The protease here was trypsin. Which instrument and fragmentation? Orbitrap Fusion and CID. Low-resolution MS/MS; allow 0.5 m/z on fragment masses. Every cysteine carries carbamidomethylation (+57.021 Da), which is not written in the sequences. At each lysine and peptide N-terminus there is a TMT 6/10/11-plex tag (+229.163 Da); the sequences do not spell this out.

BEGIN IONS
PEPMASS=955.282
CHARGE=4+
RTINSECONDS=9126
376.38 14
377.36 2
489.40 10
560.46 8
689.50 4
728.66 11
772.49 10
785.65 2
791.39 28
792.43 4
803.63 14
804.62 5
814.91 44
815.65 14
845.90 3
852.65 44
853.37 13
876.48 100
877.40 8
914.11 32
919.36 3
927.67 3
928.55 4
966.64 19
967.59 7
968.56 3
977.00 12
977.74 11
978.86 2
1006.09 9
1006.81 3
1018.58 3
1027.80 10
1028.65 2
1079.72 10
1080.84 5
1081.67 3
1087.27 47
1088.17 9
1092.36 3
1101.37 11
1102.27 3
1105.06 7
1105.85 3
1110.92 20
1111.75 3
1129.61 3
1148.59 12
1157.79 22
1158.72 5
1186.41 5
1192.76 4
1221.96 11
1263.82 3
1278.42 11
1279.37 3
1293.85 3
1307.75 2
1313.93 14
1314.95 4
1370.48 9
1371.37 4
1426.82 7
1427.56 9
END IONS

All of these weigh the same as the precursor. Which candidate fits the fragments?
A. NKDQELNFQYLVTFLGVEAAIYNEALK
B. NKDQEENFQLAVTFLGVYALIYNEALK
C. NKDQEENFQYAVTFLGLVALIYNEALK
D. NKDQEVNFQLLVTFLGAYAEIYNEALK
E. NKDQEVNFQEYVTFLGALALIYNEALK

E
The number of matched b and y ions is 12 for A, 16 for B, 15 for C, 14 for D and 23 for E.

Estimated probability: 99%
Peak annotations:
* 376.38 = y1
* 489.40 = y2
* 560.46 = y3
* 689.50 = y4
* 803.63 = y5
* 966.64 = y6
* 1079.72 = y7
* 1192.76 = y8
* 1263.82 = y9
* 977.00 = b12++
* 1027.80 = b13++
* 1101.37 = b14++
* 1157.79 = b15++
* 1186.41 = b16++
* 1221.96 = b17++
* 1278.42 = b18++
* 1313.93 = b19++
* 1370.48 = b20++
* 1426.82 = b21++
* 1018.58 = b13-H2O++
* 377.36 = y1 isotope
* 804.62 = y5 isotope
* 967.59 = y6 isotope
* 1080.84 = y7 isotope